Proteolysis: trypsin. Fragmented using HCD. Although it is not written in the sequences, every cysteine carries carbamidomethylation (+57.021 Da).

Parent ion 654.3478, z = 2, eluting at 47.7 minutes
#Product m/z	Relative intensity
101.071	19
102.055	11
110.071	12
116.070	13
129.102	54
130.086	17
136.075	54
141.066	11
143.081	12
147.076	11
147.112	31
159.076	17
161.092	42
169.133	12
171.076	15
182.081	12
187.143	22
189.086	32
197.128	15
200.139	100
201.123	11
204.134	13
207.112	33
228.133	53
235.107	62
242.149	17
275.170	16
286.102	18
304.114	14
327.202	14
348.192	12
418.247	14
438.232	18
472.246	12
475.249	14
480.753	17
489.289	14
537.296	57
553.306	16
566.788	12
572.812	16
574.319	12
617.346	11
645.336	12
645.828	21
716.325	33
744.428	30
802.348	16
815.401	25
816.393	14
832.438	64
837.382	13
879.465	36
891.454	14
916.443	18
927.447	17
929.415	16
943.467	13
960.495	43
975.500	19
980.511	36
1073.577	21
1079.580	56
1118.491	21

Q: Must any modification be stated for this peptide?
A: Nope.

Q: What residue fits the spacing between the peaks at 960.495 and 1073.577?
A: They sit 113.082 apart, and that matches leucine or isoleucine (L/I) (residue mass 113.084).

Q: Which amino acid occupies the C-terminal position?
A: Lysine, i.e. K.

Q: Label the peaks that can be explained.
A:
832.438,y6
235.107,b2
537.296,y8²⁺
129.102,y1-H2O
136.075,Y immonium
960.495,y7
207.112,a2
147.112,y1
815.401,y6-NH3
645.828,precursor-NH3²⁺
1073.577,y8
975.500,b8
101.071,Q immonium
130.086,y1-NH3
480.753,y7²⁺
572.812,y9²⁺
489.289,y3
943.467,y7-NH3
472.246,y7-NH3²⁺
645.336,precursor-H2O²⁺
348.192,b3
617.346,y4

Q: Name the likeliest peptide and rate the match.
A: YALQSQQRWK (99%)

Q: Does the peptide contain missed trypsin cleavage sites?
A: The number of missed sites is 1: after R8.

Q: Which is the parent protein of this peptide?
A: 3-ketoacyl-CoA thiolase, mitochondrial (ACAA2, P42765), residues 182 to 191.

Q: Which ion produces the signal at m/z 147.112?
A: At m/z 147.112: y1, corresponding to the last residue (K), charge 1+.